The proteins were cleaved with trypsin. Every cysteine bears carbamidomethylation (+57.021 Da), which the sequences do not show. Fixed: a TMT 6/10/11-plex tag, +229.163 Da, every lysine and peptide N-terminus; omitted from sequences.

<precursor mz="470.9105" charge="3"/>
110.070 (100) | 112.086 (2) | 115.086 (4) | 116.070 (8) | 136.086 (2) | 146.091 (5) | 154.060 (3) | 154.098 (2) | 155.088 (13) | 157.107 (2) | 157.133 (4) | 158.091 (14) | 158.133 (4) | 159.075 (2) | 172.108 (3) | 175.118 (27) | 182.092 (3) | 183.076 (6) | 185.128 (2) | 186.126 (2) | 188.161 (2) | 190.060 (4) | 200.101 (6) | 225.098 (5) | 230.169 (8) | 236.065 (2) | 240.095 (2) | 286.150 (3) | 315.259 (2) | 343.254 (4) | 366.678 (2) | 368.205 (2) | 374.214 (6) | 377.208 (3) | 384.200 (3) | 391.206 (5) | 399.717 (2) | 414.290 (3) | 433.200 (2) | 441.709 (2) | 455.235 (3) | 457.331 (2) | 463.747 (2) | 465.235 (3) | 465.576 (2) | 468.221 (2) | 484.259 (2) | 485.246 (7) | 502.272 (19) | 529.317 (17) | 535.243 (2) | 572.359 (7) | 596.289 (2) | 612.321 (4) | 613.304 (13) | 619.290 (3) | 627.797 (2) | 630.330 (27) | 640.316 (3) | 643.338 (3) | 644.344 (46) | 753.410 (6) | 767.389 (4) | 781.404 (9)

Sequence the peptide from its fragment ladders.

The precursor ion (m/z 470.9105, charge 3+) has a neutral mass of 1409.710 Da.

In the y series, reading runs from the C-terminus and begins at water plus a proton (19.018):
y1 175.118: +156.100 = R
y3 374.214: +199.096 = a gap that may be A + Q (this step gives no order)
y4 502.272: +128.058 = Q
y5 630.330: +128.058 = Q
y6 767.389: +137.059 = H
Remainder from the last y ion to MH+: 643.33 = unidentified residues

From a start of one proton (1.007), the b ions read from the N-terminal end:
b1 343.254: +342.247 = L/I with the terminal +229.16
b2 414.290: +71.036 = A
b3 529.317: +115.027 = D
b4 644.344: +115.027 = D
b5 781.404: +137.060 = H

Result: LADDHQQ[199.096]R, incomplete where a mass is shown. Leu and Ile weigh the same, so both are written L.

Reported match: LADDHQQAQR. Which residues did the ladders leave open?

199.096: AQ, 199.096 by calculation
Calculated mass 1409.721 Da; observed 1409.710 Da.

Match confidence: high, 90%
Peak labels:
- 110.07: imm(H)
- 644.34: b4
- 175.12: y1
- 630.33: y5
- 502.27: y4
- 529.32: b3
- 158.09: y1-NH3
- 613.30: y5-NH3
- 781.40: b5
- 230.17: intact tag
- 485.25: y4-NH3
- 200.10: int(QA)
- 753.41: a5
- 374.21: y3
- 391.21: b5++
- 767.39: y6
- 343.25: b1
- 455.24: b6++
- 172.11: int(QA-CO)
- 384.20: y6++
- 414.29: b2
- 465.24: p-NH3+++
- 286.15: y2-NH3
- 441.71: y7++
- 157.11: y1-H2O
- 315.26: a1
- 433.20: y7-NH3++
- 112.09: imm(R-NH3)
- 484.26: y4-H2O